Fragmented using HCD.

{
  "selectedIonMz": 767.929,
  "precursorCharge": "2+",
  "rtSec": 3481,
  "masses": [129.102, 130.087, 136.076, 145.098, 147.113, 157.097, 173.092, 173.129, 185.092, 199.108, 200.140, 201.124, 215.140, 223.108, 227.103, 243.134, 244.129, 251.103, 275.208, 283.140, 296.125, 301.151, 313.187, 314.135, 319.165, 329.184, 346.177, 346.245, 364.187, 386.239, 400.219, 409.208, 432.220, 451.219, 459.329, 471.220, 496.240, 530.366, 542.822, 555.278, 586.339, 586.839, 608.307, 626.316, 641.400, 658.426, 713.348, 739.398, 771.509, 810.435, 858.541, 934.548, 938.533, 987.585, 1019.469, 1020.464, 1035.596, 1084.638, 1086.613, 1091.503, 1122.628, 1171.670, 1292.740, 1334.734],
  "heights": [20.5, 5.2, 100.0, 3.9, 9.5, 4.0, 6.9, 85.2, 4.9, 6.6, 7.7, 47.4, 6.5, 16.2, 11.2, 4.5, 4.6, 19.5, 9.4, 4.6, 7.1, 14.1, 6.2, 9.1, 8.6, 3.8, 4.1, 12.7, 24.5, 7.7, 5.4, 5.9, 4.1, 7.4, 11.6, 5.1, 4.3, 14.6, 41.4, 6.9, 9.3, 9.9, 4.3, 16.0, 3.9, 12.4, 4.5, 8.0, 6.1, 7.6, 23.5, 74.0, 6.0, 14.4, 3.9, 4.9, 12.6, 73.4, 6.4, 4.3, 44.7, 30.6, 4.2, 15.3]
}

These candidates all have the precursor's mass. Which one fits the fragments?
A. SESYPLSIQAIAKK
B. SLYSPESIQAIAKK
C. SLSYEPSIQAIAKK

Answer: B

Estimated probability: 0.99
Peaks accounted for: 129.102 y1-18, 130.087 y1-17, 136.076 imm(Y), 147.113 y1, 157.097 internal SP-28, 173.129 a2, 185.092 internal SP, 199.108 internal PE-28, 200.140 internal AK, 201.124 b2, 223.108 internal YS-28, 227.103 internal PE, 251.103 internal YS, 275.208 y2, 296.125 internal SPE-18, 313.187 internal IQA, 314.135 internal SPE, 329.184 internal SIQ, 346.177 b3-18, 346.245 y3, 364.187 b3, 400.219 internal SIQA, 451.219 b4, 459.329 y4, 530.366 y5, 542.822 y10^2, 555.278 internal PESIQ, 586.339 y11^2, 586.839 y11^2 isotope, 626.316 internal PESIQA, 641.400 y6-17, 658.426 y6, 771.509 y7, 858.541 y8, 987.585 y9, 1084.638 y10, 1171.670 y11, 1334.734 y12
Looks chimeric with: TAAGISTPAPVAGLGPR (2+), giving 173.092 b2, 244.129 b3, 301.151 b4, 934.548 y10, 1035.596 y11, 1122.628 y12, 1292.740 y14